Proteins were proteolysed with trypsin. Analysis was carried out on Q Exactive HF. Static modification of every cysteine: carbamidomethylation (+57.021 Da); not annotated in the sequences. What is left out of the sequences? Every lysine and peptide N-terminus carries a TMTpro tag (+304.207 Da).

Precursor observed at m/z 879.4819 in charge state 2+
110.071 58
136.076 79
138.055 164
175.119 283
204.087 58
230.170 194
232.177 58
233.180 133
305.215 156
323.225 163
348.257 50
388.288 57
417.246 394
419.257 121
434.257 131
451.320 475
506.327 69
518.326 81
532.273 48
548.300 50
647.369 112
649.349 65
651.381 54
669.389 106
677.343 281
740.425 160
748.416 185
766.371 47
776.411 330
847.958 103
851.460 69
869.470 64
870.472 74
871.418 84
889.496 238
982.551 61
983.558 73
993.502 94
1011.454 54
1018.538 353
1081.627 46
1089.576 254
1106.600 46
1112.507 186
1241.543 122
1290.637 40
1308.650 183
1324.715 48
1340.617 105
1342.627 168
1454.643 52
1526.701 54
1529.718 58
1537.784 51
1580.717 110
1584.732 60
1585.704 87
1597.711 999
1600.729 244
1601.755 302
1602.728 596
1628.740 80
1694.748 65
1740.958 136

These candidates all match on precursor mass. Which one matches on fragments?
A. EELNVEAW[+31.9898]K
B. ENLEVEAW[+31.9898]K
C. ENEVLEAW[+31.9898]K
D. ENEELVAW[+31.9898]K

Result: C, ENEVLEAW[+31.9898]K.

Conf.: strong
Ions assigned:
451.320,y1
1018.538,b6
776.411,b4
677.343,b3
1089.576,b7
889.496,b5
748.416,a4
740.425,y3
305.215,intact tag
434.257,b1
669.389,y2
870.472,prec-H2O²⁺
983.558,y5+i
851.460,y4-H2O
649.349,a3
869.470,y4
982.551,y5
651.381,y2-H2O
548.300,b2
1324.715,y8
1081.627,y6